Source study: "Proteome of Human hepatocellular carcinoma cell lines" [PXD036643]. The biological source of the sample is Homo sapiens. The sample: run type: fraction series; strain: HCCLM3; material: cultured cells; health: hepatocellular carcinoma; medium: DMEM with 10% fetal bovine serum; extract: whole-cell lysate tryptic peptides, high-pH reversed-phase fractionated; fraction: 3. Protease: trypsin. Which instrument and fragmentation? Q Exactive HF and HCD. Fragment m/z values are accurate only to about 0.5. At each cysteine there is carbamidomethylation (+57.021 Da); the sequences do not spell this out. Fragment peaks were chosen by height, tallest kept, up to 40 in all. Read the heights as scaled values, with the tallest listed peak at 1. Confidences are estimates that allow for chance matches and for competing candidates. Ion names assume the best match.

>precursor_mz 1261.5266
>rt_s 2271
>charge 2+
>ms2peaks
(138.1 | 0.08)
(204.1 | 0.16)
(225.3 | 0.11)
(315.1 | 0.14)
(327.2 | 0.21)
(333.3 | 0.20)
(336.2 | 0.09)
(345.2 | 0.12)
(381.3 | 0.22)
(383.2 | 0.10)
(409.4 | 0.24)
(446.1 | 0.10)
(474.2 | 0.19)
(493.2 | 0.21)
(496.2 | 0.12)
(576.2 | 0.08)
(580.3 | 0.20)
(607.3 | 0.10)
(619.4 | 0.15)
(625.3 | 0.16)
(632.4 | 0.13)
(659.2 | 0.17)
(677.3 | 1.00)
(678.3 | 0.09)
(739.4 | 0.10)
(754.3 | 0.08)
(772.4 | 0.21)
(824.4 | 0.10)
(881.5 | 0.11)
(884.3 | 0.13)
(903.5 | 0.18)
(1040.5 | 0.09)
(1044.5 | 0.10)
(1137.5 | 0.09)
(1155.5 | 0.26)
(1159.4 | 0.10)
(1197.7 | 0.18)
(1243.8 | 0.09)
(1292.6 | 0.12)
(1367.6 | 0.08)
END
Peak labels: 204.1 [y(2)]; 315.1 [y(3)-18]; 333.3 [y(3)]; 381.3 [a(4)]; 409.4 [b(4)]; 493.2 [y(4)]; 496.2 [b(5)]; 580.3 [y(5)]; 607.3 [b(6)-18]; 625.3 [b(6)]; 677.3 [y(6)]; 678.3 [y(6)+i]; 754.3 [b(7)-18]; 772.4 [b(7)]; 824.4 [y(7)]; 881.5 [y(8)]; 903.5 [b(8)]; 1040.5 [b(9)]; 1044.5 [y(9)]; 1137.5 [b(10)-18]; 1155.5 [b(10)]; 1159.4 [y(10)]; 1292.6 [b(11)]; 1367.6 [y(12)]
Match: TAVHSEFMHDHADYGFPSCEGK [0.99]
Molecular formula: C109H152N30O36S2
Explained intensity: 68%
Bond coverage: 17 of 21
From protein: Glutathione reductase, mitochondrial (GSR, P00390)
Location: 116-137
Organism: Homo sapiens
Residues whose order the peaks leave open: T1-H4, G21-K22